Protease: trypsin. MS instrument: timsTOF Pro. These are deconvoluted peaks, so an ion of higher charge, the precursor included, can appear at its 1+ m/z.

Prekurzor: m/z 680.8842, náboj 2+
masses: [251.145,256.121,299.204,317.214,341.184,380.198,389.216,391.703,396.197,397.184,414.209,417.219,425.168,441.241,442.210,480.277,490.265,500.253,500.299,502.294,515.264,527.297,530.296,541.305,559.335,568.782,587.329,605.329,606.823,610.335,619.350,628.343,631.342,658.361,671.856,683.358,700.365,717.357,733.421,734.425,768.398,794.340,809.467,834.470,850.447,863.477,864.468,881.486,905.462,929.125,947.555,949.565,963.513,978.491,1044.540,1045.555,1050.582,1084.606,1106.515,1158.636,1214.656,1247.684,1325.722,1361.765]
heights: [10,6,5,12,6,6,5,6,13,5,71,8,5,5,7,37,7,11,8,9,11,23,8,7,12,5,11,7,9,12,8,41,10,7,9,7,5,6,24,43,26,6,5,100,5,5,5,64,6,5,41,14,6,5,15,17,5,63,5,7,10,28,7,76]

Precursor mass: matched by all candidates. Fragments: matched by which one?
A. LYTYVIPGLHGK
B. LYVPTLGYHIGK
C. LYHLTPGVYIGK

Option C. A count of matched b and y ions gives 3 for A, 5 for B and 14 for C.

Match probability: 99%
Peak labels:
299.20 y3-H2O
317.21 y3
396.20 b3-H2O
414.21 b3
441.24 b8²⁺
480.28 y4
527.30 b4
530.30 internal-PGVYI
610.34 b5-H2O
619.35 y6-NH3
628.34 b5
733.42 y7
834.47 y8
863.48 b8-H2O
881.49 b8
947.56 y9
1044.54 b9
1084.61 y10
1214.66 b11
1247.68 y11